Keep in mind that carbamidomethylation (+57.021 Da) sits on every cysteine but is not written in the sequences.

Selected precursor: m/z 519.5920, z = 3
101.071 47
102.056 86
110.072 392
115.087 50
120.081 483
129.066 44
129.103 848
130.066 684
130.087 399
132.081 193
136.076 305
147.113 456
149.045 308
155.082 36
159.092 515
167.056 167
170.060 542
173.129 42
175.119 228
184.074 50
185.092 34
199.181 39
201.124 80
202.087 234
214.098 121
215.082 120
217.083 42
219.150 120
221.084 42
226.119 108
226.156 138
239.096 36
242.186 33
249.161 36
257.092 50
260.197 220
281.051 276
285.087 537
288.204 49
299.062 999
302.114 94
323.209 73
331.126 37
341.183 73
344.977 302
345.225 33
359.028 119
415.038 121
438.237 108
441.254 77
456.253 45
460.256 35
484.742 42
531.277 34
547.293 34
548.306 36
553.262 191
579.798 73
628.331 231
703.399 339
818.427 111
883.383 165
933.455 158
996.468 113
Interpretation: WDPPKDN[Deamidated]GGSEILK
Chance of being right: 99%
Monoisotopic mass: 1555.7518 Da
Error: +1.5 ppm
Backbone bonds with an ion: 7 of 13
Protein match: Fibronectin type III domain-containing protein 3B (FNDC3B, Q53EP0)
Position in protein: 593-606
Taxon: Homo sapiens
Stretches of unproven order: W1-D2, G8-I12
Fragment ions:
  102.06 immonium E
  129.10 y1-H2O+
  130.09 y1-NH3+
  147.11 y1+
  159.09 immonium W
  242.19 y2-H2O+
  260.20 y2+
  302.11 b2+
  323.21 int(PPK)
  331.13 int(GGSE)
  341.18 int(PKD)
  438.24 int(DPPK)
  531.28 y10++
  553.26 int(PPKDN[Deamidated])
  628.33 y12++
  703.40 y7+
  818.43 y8+
  933.46 y9+

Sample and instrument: Sample from Homo sapiens. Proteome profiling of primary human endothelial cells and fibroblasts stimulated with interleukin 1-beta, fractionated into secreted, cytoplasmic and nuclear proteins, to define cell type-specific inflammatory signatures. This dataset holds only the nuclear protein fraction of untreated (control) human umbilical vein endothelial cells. Experimental condition: strain: primary human umbilical vein endothelial cells (HUVEC); material: cells; extract: nuclear protein fraction; treatment: untreated control; method: Q Exactive, data-dependent label-free. The peptides result from digestion with trypsin. Tandem mass spectra were obtained by HCD.